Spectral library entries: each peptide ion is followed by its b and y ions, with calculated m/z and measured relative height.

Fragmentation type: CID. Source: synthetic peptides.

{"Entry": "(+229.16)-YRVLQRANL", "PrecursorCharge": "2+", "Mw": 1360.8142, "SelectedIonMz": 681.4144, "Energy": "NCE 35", "ms2": [
  {"mz": 393.234, "I": 1, "annotation": "b1"},
  {"mz": 473.283, "I": 1, "annotation": "y4"},
  {"mz": 523.327, "I": 15, "annotation": "b6++"},
  {"mz": 549.335, "I": 4, "annotation": "b2"},
  {"mz": 558.846, "I": 4, "annotation": "b7++"},
  {"mz": 601.342, "I": 3, "annotation": "y5"},
  {"mz": 615.867, "I": 100, "annotation": "b8++"},
  {"mz": 648.403, "I": 1, "annotation": "b3"},
  {"mz": 714.426, "I": 2, "annotation": "y6"},
  {"mz": 761.487, "I": 2, "annotation": "b4"},
  {"mz": 813.494, "I": 6, "annotation": "y7"},
  {"mz": 889.546, "I": 2, "annotation": "b5"}
]}

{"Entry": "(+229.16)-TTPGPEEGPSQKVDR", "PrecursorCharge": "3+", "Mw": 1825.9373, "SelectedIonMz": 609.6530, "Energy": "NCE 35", "ms2": [
  {"mz": 175.119, "I": 9, "annotation": "y1"},
  {"mz": 290.146, "I": 5, "annotation": "y2"},
  {"mz": 323.188, "I": 2, "annotation": "y5++"},
  {"mz": 331.218, "I": 8, "annotation": "b1"},
  {"mz": 366.704, "I": 5, "annotation": "y6++"},
  {"mz": 389.214, "I": 11, "annotation": "y3"},
  {"mz": 415.230, "I": 36, "annotation": "y7++"},
  {"mz": 432.266, "I": 29, "annotation": "b2"},
  {"mz": 443.741, "I": 100, "annotation": "y8++"},
  {"mz": 508.262, "I": 20, "annotation": "y9++"},
  {"mz": 517.309, "I": 20, "annotation": "y4"},
  {"mz": 529.318, "I": 3, "annotation": "b3"},
  {"mz": 572.783, "I": 11, "annotation": "y10++"},
  {"mz": 586.340, "I": 61, "annotation": "b4"},
  {"mz": 621.310, "I": 3, "annotation": "y11++"},
  {"mz": 645.368, "I": 12, "annotation": "y5"},
  {"mz": 649.820, "I": 5, "annotation": "y12++"},
  {"mz": 683.393, "I": 5, "annotation": "b5"},
  {"mz": 698.347, "I": 12, "annotation": "y13++"},
  {"mz": 719.872, "I": 2, "annotation": "b12++"},
  {"mz": 732.400, "I": 14, "annotation": "y6"},
  {"mz": 748.871, "I": 5, "annotation": "y14++"},
  {"mz": 769.407, "I": 14, "annotation": "b13++"},
  {"mz": 812.435, "I": 45, "annotation": "b6"},
  {"mz": 826.920, "I": 89, "annotation": "b14++"},
  {"mz": 829.453, "I": 39, "annotation": "y7"},
  {"mz": 886.474, "I": 29, "annotation": "y8"},
  {"mz": 941.478, "I": 41, "annotation": "b7"},
  {"mz": 998.499, "I": 24, "annotation": "b8"},
  {"mz": 1015.517, "I": 11, "annotation": "y9"},
  {"mz": 1144.559, "I": 2, "annotation": "y10"}
]}

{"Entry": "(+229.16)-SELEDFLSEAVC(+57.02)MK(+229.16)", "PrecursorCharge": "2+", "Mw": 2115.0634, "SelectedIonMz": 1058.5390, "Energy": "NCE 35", "ms2": [
  {"mz": 317.202, "I": 2, "annotation": "b1"},
  {"mz": 376.276, "I": 11, "annotation": "y1"},
  {"mz": 446.245, "I": 18, "annotation": "b2"},
  {"mz": 507.316, "I": 12, "annotation": "y2"},
  {"mz": 559.329, "I": 8, "annotation": "b3"},
  {"mz": 667.347, "I": 35, "annotation": "y3"},
  {"mz": 688.371, "I": 22, "annotation": "b4"},
  {"mz": 766.415, "I": 18, "annotation": "y4"},
  {"mz": 779.378, "I": 1, "annotation": "y11++"},
  {"mz": 803.398, "I": 100, "annotation": "b5"},
  {"mz": 837.452, "I": 33, "annotation": "y5"},
  {"mz": 950.467, "I": 28, "annotation": "b6"},
  {"mz": 966.495, "I": 13, "annotation": "y6"},
  {"mz": 1063.551, "I": 10, "annotation": "b7"},
  {"mz": 1150.583, "I": 9, "annotation": "b8"},
  {"mz": 1166.611, "I": 20, "annotation": "y8"},
  {"mz": 1279.625, "I": 16, "annotation": "b9"},
  {"mz": 1313.679, "I": 58, "annotation": "y9"},
  {"mz": 1350.663, "I": 19, "annotation": "b10"},
  {"mz": 1428.706, "I": 17, "annotation": "y10"},
  {"mz": 1449.731, "I": 21, "annotation": "b11"},
  {"mz": 1557.749, "I": 9, "annotation": "y11"},
  {"mz": 1609.762, "I": 6, "annotation": "b12"},
  {"mz": 1670.833, "I": 5, "annotation": "y12"},
  {"mz": 1740.802, "I": 4, "annotation": "b13"},
  {"mz": 1799.876, "I": 1, "annotation": "y13"}
]}

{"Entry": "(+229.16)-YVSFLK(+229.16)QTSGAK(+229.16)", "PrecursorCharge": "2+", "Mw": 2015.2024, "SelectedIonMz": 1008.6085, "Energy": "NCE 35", "ms2": [
  {"mz": 376.276, "I": 77, "annotation": "y1"},
  {"mz": 393.234, "I": 54, "annotation": "b1"},
  {"mz": 410.740, "I": 5, "annotation": "y6++"},
  {"mz": 447.313, "I": 12, "annotation": "y2"},
  {"mz": 492.302, "I": 49, "annotation": "b2"},
  {"mz": 504.334, "I": 44, "annotation": "y3"},
  {"mz": 579.334, "I": 39, "annotation": "b3"},
  {"mz": 589.369, "I": 7, "annotation": "y7++"},
  {"mz": 591.366, "I": 55, "annotation": "y4"},
  {"mz": 598.876, "I": 5, "annotation": "b6++"},
  {"mz": 645.911, "I": 15, "annotation": "y8++"},
  {"mz": 662.905, "I": 17, "annotation": "b7++"},
  {"mz": 692.414, "I": 63, "annotation": "y5"},
  {"mz": 713.429, "I": 15, "annotation": "b8++"},
  {"mz": 719.445, "I": 29, "annotation": "y9++"},
  {"mz": 726.402, "I": 43, "annotation": "b4"},
  {"mz": 756.945, "I": 17, "annotation": "b9++"},
  {"mz": 762.961, "I": 47, "annotation": "y10++"},
  {"mz": 785.456, "I": 15, "annotation": "b10++"},
  {"mz": 812.495, "I": 57, "annotation": "y11++"},
  {"mz": 820.473, "I": 100, "annotation": "y6"},
  {"mz": 839.486, "I": 44, "annotation": "b5"},
  {"mz": 1177.730, "I": 86, "annotation": "y7"},
  {"mz": 1196.744, "I": 91, "annotation": "b6"},
  {"mz": 1290.815, "I": 63, "annotation": "y8"},
  {"mz": 1324.803, "I": 69, "annotation": "b7"},
  {"mz": 1425.851, "I": 44, "annotation": "b8"},
  {"mz": 1437.883, "I": 46, "annotation": "y9"},
  {"mz": 1512.883, "I": 33, "annotation": "b9"},
  {"mz": 1524.915, "I": 86, "annotation": "y10"},
  {"mz": 1569.904, "I": 19, "annotation": "b10"},
  {"mz": 1623.983, "I": 42, "annotation": "y11"},
  {"mz": 1640.941, "I": 63, "annotation": "b11"}
]}

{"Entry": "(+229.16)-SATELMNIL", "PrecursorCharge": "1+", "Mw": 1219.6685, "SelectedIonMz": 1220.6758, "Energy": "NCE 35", "ms2": [
  {"mz": 388.239, "I": 2, "annotation": "b2"},
  {"mz": 489.287, "I": 4, "annotation": "b3"},
  {"mz": 618.330, "I": 22, "annotation": "b4"},
  {"mz": 731.414, "I": 30, "annotation": "b5"},
  {"mz": 862.454, "I": 35, "annotation": "b6"},
  {"mz": 976.497, "I": 75, "annotation": "b7"},
  {"mz": 1089.581, "I": 100, "annotation": "b8"}
]}

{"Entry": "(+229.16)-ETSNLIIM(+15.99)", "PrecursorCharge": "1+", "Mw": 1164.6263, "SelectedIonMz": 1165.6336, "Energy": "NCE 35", "ms2": [
  {"mz": 359.213, "I": 1, "annotation": "b1"},
  {"mz": 460.260, "I": 2, "annotation": "b2"},
  {"mz": 547.292, "I": 3, "annotation": "b3"},
  {"mz": 661.335, "I": 12, "annotation": "b4"},
  {"mz": 774.419, "I": 40, "annotation": "b5"},
  {"mz": 887.504, "I": 90, "annotation": "b6"},
  {"mz": 1000.588, "I": 100, "annotation": "b7"}
]}

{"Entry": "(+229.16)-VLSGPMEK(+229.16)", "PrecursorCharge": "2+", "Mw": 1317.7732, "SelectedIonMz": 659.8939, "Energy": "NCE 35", "ms2": [
  {"mz": 329.239, "I": 68, "annotation": "b1"},
  {"mz": 376.276, "I": 41, "annotation": "y1"},
  {"mz": 442.323, "I": 54, "annotation": "b2"},
  {"mz": 505.318, "I": 15, "annotation": "y2"},
  {"mz": 529.355, "I": 48, "annotation": "b3"},
  {"mz": 586.376, "I": 32, "annotation": "b4"},
  {"mz": 636.359, "I": 9, "annotation": "y3"},
  {"mz": 683.429, "I": 2, "annotation": "b5"},
  {"mz": 733.412, "I": 50, "annotation": "y4"},
  {"mz": 790.433, "I": 71, "annotation": "y5"},
  {"mz": 814.469, "I": 9, "annotation": "b6"},
  {"mz": 877.465, "I": 94, "annotation": "y6"},
  {"mz": 943.512, "I": 32, "annotation": "b7"},
  {"mz": 990.549, "I": 100, "annotation": "y7"}
]}

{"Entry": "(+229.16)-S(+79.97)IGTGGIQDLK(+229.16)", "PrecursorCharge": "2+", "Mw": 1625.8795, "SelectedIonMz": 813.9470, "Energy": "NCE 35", "ms2": [
  {"mz": 376.276, "I": 32, "annotation": "y1"},
  {"mz": 397.169, "I": 5, "annotation": "b1"},
  {"mz": 489.360, "I": 58, "annotation": "y2"},
  {"mz": 510.253, "I": 2, "annotation": "b2"},
  {"mz": 559.324, "I": 2, "annotation": "y9++"},
  {"mz": 567.274, "I": 4, "annotation": "b3"},
  {"mz": 604.387, "I": 8, "annotation": "y3"},
  {"mz": 615.866, "I": 2, "annotation": "y10++"},
  {"mz": 668.322, "I": 4, "annotation": "b4"},
  {"mz": 725.343, "I": 5, "annotation": "b5"},
  {"mz": 732.445, "I": 12, "annotation": "y4"},
  {"mz": 782.365, "I": 100, "annotation": "b6"},
  {"mz": 845.529, "I": 3, "annotation": "y5"},
  {"mz": 895.449, "I": 9, "annotation": "b7"},
  {"mz": 902.551, "I": 9, "annotation": "y6"},
  {"mz": 959.572, "I": 15, "annotation": "y7"},
  {"mz": 1023.507, "I": 5, "annotation": "b8"},
  {"mz": 1060.620, "I": 7, "annotation": "y8"},
  {"mz": 1117.641, "I": 16, "annotation": "y9"},
  {"mz": 1138.534, "I": 25, "annotation": "b9"},
  {"mz": 1230.725, "I": 12, "annotation": "y10"},
  {"mz": 1251.618, "I": 14, "annotation": "b10"}
]}

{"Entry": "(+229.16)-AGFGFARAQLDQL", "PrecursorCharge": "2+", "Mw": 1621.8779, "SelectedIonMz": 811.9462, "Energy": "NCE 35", "ms2": [
  {"mz": 301.207, "I": 2, "annotation": "b1"},
  {"mz": 358.229, "I": 2, "annotation": "b2"},
  {"mz": 468.766, "I": 2, "annotation": "b7++"},
  {"mz": 505.297, "I": 2, "annotation": "b3"},
  {"mz": 559.801, "I": 2, "annotation": "y10++"},
  {"mz": 562.319, "I": 2, "annotation": "b4"},
  {"mz": 568.314, "I": 4, "annotation": "b9++"},
  {"mz": 624.856, "I": 3, "annotation": "b10++"},
  {"mz": 633.336, "I": 4, "annotation": "y11++"},
  {"mz": 661.846, "I": 2, "annotation": "y12++"},
  {"mz": 682.370, "I": 100, "annotation": "b11++"},
  {"mz": 687.367, "I": 1, "annotation": "y6"},
  {"mz": 709.387, "I": 4, "annotation": "b5"},
  {"mz": 746.399, "I": 16, "annotation": "b12++"},
  {"mz": 780.424, "I": 8, "annotation": "b6"},
  {"mz": 914.505, "I": 1, "annotation": "y8"},
  {"mz": 936.525, "I": 1, "annotation": "b7"},
  {"mz": 1007.562, "I": 1, "annotation": "b8"},
  {"mz": 1118.595, "I": 4, "annotation": "y10"},
  {"mz": 1135.621, "I": 2, "annotation": "b9"},
  {"mz": 1265.664, "I": 1, "annotation": "y11"},
  {"mz": 1322.685, "I": 3, "annotation": "y12"}
]}

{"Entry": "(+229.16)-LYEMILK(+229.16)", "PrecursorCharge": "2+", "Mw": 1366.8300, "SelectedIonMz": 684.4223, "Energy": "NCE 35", "ms2": [
  {"mz": 343.254, "I": 3, "annotation": "b1"},
  {"mz": 376.276, "I": 100, "annotation": "y1"},
  {"mz": 431.767, "I": 2, "annotation": "y5++"},
  {"mz": 489.360, "I": 99, "annotation": "y2"},
  {"mz": 506.318, "I": 5, "annotation": "b2"},
  {"mz": 513.299, "I": 2, "annotation": "y6++"},
  {"mz": 602.444, "I": 64, "annotation": "y3"},
  {"mz": 635.360, "I": 97, "annotation": "b3"},
  {"mz": 733.484, "I": 86, "annotation": "y4"},
  {"mz": 766.401, "I": 80, "annotation": "b4"},
  {"mz": 862.527, "I": 1, "annotation": "y5"},
  {"mz": 879.485, "I": 80, "annotation": "b5"},
  {"mz": 992.569, "I": 51, "annotation": "b6"},
  {"mz": 1025.590, "I": 3, "annotation": "y6"}
]}